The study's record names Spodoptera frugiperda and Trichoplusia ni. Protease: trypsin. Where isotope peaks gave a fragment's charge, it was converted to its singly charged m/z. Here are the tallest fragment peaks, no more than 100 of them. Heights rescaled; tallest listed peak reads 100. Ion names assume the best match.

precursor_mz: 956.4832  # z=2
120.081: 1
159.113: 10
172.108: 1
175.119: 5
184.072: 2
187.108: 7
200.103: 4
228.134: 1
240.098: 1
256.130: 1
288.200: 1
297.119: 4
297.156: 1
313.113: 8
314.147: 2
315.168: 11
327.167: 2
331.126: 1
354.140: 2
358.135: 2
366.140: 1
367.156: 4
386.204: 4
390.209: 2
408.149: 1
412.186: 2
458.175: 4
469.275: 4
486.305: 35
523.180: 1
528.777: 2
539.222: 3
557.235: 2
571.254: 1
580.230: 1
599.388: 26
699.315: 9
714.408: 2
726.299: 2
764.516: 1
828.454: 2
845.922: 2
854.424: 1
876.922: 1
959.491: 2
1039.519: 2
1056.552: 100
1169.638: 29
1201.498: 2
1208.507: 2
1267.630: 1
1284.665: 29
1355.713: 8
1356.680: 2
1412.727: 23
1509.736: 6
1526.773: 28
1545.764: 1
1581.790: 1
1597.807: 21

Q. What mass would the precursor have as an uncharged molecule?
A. By the relation M = (m/z − 1.00728) × 2, M is 1910.952 Da.

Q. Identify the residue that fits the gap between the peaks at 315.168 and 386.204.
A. The spacing of 71.036 matches alanine (A), whose residue mass is 71.037.

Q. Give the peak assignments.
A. 1056.552 [y(9)], 486.305 [y(4)], 1169.638 [y(10)], 1284.665 [y(11)], 1526.773 [y(14)], 599.388 [y(5)], 1412.727 [y(13)], 1597.807 [y(15)], 315.168 [b(3)], 159.113 [a(2)], 1355.713 [y(12)], 187.108 [b(2)], 1509.736 [y(14)-NH3], 175.119 [y(1)], 458.175 [PMND internal], 386.204 [b(4)], 200.103 [QA internal], 469.275 [y(4)-NH3], 828.454 [y(7)], 959.491 [y(8)], 314.147 [QAN internal], 358.135 [NGAD internal], 1039.519 [y(9)-NH3], 714.408 [y(6)], 528.777 [y(9)^2], 726.299 [b(8)-NH3], 1267.630 [y(11)-NH3], 854.424 [y(16)-H2O^2], 228.134 [VQ internal], 571.254 [PMNDI internal], 297.156 [b(3)-H2O], 172.108 [QA-CO internal], 288.200 [y(2)]

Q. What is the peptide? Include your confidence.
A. SVQANGADLPMNDIPTLR
Confidence: very high, 99%